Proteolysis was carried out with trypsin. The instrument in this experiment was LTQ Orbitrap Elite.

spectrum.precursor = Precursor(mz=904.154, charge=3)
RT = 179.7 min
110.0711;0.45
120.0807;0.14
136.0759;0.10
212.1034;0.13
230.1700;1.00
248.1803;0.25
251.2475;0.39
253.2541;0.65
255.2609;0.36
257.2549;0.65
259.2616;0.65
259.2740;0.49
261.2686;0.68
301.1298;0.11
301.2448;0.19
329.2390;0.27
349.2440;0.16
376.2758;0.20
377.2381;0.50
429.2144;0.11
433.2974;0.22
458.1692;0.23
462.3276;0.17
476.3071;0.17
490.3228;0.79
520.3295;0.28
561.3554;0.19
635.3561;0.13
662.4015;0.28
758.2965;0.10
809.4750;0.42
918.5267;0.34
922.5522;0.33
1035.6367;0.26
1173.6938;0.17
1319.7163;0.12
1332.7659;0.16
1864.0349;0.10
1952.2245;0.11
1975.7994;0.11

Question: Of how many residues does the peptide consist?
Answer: It contains 19 residues.

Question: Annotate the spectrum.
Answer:
ion	m/z
whole tag	230.1700
b2	490.3228
b1	377.2381
immonium H	110.0711
y5	809.4750
b6	918.5267
y6	922.5522
y4	662.4015
y7	1035.6367
int PNMD	458.1692
y2	433.2974
y1	376.2758
y3	561.3554
a2	462.3276
a1	349.2440
immonium F	120.0807
int PPSF	429.2144
int PNMDYH	758.2965
immonium Y	136.0759

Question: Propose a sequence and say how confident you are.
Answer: (+229.16)-FIPPSFPNMDYHLIFTQGK(+229.16) [secure]